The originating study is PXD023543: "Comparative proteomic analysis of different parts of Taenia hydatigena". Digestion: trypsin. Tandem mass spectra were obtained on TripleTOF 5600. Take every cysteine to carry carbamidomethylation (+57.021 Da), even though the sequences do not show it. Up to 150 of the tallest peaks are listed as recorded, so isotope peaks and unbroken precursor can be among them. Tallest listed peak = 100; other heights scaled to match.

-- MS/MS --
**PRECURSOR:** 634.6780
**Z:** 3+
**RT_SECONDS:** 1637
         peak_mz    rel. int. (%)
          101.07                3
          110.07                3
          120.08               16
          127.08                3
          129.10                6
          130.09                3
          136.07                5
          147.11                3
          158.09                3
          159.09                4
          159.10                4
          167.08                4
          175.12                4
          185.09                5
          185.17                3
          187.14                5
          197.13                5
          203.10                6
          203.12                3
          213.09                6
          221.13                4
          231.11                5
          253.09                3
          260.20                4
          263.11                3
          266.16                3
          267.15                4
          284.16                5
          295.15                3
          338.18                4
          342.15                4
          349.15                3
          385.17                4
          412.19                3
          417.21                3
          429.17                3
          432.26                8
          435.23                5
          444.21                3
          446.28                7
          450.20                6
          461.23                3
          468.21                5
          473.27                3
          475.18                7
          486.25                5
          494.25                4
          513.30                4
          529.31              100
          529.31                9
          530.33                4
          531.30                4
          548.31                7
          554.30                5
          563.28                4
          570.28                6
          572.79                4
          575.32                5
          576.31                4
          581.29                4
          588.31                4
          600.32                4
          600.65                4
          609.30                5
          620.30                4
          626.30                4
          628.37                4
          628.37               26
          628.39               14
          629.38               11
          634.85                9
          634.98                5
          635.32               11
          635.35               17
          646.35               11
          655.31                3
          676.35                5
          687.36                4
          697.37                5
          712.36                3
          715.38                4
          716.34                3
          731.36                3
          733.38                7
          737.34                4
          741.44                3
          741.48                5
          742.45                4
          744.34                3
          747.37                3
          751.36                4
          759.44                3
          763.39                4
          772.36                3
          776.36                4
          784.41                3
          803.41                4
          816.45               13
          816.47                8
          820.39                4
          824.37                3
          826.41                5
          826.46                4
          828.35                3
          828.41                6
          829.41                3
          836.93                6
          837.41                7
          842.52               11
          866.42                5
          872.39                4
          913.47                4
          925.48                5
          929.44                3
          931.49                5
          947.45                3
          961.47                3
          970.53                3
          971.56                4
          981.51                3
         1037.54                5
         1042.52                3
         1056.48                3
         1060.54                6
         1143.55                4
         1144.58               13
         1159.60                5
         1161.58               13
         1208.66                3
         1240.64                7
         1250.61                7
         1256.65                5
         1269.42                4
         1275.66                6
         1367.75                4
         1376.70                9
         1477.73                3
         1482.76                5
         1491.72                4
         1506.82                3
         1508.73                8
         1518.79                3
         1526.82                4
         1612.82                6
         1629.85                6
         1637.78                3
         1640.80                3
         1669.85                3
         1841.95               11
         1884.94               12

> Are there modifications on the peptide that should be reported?
No, none to report.

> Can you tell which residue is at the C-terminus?
Residue: arginine (R).

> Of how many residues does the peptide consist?
The peptide is 18 residues long.

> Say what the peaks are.
136.07  immonium Y
158.09  y1-NH3
175.12  y1
187.14  a2
284.16  int VPS
385.17  int GPTE
417.21  b4-H2O
432.26  y4
529.31  y5
548.31  b5
628.37  y6
715.38  b7-H2O
733.38  b7
741.48  y7
842.52  y8
913.47  b9-H2O
931.49  b9
971.56  y9
1042.52  b10-H2O
1060.54  b10
1143.55  b11-H2O
1161.58  b11
1208.66  y12-H2O
1256.65  b12-H2O
1506.82  y15-H2O

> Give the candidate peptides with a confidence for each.
LTYGLQGPTETIVPSVAR
Estimated probability: 99%

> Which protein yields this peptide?
LLGL domain-containing protein (TASK_LOCUS6102, A0A0R3W769, Taenia asiatica), residues 835 to 852.

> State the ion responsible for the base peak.
Ion: y5. m/z: 529.31. Corresponds to the last 5 residues (PSVAR), charge 1+.

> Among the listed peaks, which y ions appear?
y1, y4, y5, y6, y7, y8 and y9.

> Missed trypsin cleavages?
Missed cleavages: none.